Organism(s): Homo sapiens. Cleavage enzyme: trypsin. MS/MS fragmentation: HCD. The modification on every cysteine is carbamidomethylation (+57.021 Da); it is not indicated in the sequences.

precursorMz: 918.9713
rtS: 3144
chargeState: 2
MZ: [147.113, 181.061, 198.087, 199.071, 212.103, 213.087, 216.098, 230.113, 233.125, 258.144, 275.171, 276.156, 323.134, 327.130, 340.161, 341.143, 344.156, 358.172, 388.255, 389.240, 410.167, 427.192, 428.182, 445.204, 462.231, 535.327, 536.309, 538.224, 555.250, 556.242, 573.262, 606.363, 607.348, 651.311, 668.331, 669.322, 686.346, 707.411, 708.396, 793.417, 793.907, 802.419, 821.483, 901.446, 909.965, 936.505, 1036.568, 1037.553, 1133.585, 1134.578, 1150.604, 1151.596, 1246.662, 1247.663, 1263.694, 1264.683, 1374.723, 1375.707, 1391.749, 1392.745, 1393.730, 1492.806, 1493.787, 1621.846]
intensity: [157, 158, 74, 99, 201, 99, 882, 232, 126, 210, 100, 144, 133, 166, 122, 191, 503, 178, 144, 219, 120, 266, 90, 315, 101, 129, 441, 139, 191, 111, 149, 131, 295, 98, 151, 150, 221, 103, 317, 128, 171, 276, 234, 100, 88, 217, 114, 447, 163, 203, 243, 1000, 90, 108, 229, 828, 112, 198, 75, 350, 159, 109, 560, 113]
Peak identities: 147.113 -> y1, 276.156 -> y2, 389.240 -> y3, 536.309 -> y4, 607.348 -> y5, 708.396 -> y6, 821.483 -> y7, 936.505 -> y8, 1037.553 -> y9, 1151.596 -> y10, 1264.683 -> y11, 1392.745 -> y12, 1493.787 -> y13, 1621.846 -> y14, 216.098 -> b2, 344.156 -> b3, 445.204 -> b4, 573.262 -> b5, 686.346 -> b6, 901.446 -> b8, 258.144 -> y2-H2O, 1133.585 -> y10-H2O, 1134.578 -> y10-NH3, 1246.662 -> y11-H2O, 1247.663 -> y11-NH3, 1374.723 -> y12-H2O, 1375.707 -> y12-NH3, 802.419 -> y14-H2O 2+, 198.087 -> b2-H2O, 199.071 -> b2-NH3, 327.130 -> b3-NH3, 427.192 -> b4-H2O, 428.182 -> b4-NH3, 555.250 -> b5-H2O, 556.242 -> b5-NH3, 668.331 -> b6-H2O, 669.322 -> b6-NH3, 909.965 -> precursor-H2O 2+, 212.103 -> internal QT-H2O, 230.113 -> internal QT, 340.161 -> internal QQT-H2O, 358.172 -> internal QQT
Candidates: {"SQQTQLNTDLTAFLQ[Deamidated]K": "99%"}
Formula: C79H129N21O29
Intensity explained: 79%
Source protein: RWD domain-containing protein 2B (RWDD2B, P57060)
Protein's organism: Homo sapiens
Observed mass: 1835.928 Da